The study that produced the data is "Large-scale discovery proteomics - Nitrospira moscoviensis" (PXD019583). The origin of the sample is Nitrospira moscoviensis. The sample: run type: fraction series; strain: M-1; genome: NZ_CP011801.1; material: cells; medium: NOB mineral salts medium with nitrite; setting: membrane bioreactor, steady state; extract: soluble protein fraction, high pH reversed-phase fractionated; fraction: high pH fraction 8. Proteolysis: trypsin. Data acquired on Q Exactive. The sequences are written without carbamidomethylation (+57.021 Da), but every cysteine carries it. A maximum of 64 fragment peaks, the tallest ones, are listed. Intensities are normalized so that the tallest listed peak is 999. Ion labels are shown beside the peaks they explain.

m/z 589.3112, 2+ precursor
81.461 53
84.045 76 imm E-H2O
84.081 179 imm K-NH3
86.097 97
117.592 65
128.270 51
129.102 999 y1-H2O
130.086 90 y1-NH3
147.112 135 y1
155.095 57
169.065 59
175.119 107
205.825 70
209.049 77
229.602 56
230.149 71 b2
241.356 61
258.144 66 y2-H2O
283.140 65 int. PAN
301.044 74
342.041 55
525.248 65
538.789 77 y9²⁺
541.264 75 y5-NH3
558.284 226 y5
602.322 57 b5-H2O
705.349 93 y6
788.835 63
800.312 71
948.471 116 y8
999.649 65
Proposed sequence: TKDKFPANEK
How sure: confident, 99%
Runners-up: -
Precursor error: -5.1 ppm
Cleavages seen: 5 of 9
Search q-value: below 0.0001
Protein's organism: Nitrospira moscoviensis
Observed mass: 1176.608 Da